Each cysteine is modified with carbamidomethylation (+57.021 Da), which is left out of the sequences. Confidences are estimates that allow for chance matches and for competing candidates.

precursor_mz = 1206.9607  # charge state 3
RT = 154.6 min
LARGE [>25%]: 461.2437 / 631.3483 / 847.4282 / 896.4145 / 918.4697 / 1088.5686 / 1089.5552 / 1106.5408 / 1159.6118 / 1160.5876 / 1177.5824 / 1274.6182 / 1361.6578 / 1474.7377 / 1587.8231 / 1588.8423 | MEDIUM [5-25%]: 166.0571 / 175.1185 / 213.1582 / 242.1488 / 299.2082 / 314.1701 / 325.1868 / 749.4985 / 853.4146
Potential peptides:
1. VLTSGHADDPLAQLSAELGGVLLSDAGLATDAVSGAAR, probability 90%
Modified residues: none; Mass error: +1.8 ppm; Share of listed intensity explained: 82%; Backbone bonds with an ion: 16 of 37; Stretches of unproven order: V1-L2, T3-D9, P10-L11, Q13-E17, L18-V21, G27-L28, T30-D31, A32-V33, S34-A37
Assignments: 175.1185 [y(1)], 213.1582 [b(2)], 242.1488 [QL internal], 314.1701 [AEL internal], 461.2437 [y(5)], 631.3483 [y(7)], 847.4282 [y(9)], 853.4146 [b(17)(2+)], 896.4145 [b(9)], 918.4697 [y(10)], 1088.5686 [y(12)], 1106.5408 [b(11)], 1159.6118 [y(13)], 1177.5824 [b(12)], 1274.6182 [y(14)], 1361.6578 [y(15)], 1474.7377 [y(16)], 1587.8231 [y(17)]

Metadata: The study's record names Alteromonas macleodii and Ruegeria pomeroyi DSS-3. Conditions of this sample: strain: DSS-3; material: cells; medium: glucose + acetate. The protein sample was treated with trypsin for digestion. The experiment used Orbitrap Fusion as its mass spectrometer.